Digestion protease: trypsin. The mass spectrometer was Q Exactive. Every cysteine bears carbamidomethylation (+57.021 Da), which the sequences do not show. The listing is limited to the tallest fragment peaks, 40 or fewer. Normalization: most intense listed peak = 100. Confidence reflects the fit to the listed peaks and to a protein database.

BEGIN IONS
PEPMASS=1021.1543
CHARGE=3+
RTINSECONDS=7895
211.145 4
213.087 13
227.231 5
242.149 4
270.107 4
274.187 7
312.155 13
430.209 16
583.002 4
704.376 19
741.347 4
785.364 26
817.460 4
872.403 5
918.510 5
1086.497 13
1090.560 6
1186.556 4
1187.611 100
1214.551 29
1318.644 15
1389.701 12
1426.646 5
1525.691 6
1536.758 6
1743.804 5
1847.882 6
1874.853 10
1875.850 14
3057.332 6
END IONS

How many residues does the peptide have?
It contains 27 residues.

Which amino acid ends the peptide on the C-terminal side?
R (arginine).

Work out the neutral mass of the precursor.
Mass (neutral) 3060.441 Da, computed as (m/z − 1.00728) × 3.

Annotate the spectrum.
  274.19 y2
  704.38 y6
  817.46 y7
  918.51 y8
  1090.56 y10
  1187.61 y11
  1318.64 y12
  1389.70 y13
  1536.76 y14
  1847.88 y17
  785.36 b6
  1086.50 b9
  1214.55 b10
  1426.65 b12
  1525.69 b13
  1743.80 b15
  872.40 b15^2
  1874.85 b16
  1186.56 a10
  213.09 int(PD)
  270.11 int(PGD)
  312.16 int(PDV)
  430.21 int(PGFQ)
  1875.85 b16 13C

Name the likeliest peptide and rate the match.
#1 DRPETWPGFQPDVFAMPGDTIGMLEVR (confident, 99%)